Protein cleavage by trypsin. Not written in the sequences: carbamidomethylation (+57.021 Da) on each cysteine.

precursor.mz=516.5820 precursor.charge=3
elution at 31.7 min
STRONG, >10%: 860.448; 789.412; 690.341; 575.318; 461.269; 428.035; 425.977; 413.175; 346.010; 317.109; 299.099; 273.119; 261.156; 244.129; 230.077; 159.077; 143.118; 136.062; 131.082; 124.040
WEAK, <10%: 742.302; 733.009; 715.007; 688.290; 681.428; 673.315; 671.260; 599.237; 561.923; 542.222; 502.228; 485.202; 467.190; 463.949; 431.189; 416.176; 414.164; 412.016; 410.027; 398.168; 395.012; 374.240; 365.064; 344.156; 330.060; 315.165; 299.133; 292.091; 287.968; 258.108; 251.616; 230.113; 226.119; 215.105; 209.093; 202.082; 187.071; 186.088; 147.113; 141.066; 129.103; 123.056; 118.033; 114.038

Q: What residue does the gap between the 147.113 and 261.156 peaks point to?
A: The gap comes to 114.043. The residue that fits is asparagine (N), residue mass 114.043.

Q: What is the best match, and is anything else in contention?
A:
  SAASNAGEAVDNSINK: 0.99

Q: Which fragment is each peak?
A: y6 at 690.341 | y2 at 261.156 | b2 at 159.077 | y2++ at 131.082 | y8 at 860.448 | y7 at 789.412 | y5 at 575.318 | int DNS at 317.109 | int DNS-H2O at 299.099 | int DN at 230.077 | y4 at 461.269 | int ASN at 273.119 | b5-H2O at 413.175 | y2-NH3 at 244.129 | int GE at 187.071 | b5-NH3 at 414.164 | b3 at 230.113 | y1-H2O at 129.103 | y6-NH3 at 673.315 | int AGE at 258.108 | y3 at 374.240 | int NA at 186.088 | int SN at 202.082 | int VDNS at 416.176 | b5 at 431.189 | int AASN at 344.156 | b8-NH3 at 671.260 | b8 at 688.290 | b6-NH3 at 485.202 | b6 at 502.228 | y1 at 147.113 | b2-H2O at 141.066 | b4-H2O at 299.133 | b7-NH3 at 542.222 | int VD at 215.105 | int NSI at 315.165 | b9-NH3 at 742.302

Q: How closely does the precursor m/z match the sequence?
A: +1.2 ppm, based on a calculated m/z of 516.5814.